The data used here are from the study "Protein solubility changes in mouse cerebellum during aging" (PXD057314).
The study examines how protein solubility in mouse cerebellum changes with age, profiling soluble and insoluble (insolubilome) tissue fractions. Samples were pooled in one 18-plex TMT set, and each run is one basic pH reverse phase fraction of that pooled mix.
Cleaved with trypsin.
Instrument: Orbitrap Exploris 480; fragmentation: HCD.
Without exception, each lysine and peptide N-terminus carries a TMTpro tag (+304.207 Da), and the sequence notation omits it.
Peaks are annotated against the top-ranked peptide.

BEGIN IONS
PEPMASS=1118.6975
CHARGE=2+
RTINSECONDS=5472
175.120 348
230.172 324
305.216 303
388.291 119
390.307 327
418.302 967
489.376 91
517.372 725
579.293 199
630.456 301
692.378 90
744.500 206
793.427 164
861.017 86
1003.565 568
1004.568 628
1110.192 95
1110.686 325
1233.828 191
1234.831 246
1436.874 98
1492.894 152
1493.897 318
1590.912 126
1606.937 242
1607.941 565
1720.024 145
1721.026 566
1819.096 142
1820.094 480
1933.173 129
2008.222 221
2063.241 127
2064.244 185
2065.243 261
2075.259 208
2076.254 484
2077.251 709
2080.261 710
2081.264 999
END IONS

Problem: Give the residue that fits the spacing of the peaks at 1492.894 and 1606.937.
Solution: The interval measures 114.043 and matches asparagine (N), residue mass 114.043.

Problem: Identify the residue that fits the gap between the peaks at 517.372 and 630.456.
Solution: Gap 113.084: leucine or isoleucine (L/I), residue mass 113.084.

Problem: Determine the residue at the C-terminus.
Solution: Arginine, symbol R.

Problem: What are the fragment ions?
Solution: 175.120 y1, 305.216 cleaved tag, 390.307 a1, 418.302 b1, 489.376 a2, 517.372 b2, 579.293 y4, 630.456 b3, 692.378 y5, 744.500 b4, 793.427 y6, 1003.565 y8, 1004.568 y8 13C, 1110.192 precursor-NH3++, 1233.828 b6, 1234.831 b6 13C, 1492.894 y10, 1606.937 y11, 1720.024 y12, 1819.096 y13

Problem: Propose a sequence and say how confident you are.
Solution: {"LVINGKPITIFQER": "firm"}

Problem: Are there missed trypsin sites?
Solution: No, none.

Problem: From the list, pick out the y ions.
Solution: y1, y4, y5, y6, y8, y10, y11, y12 and y13.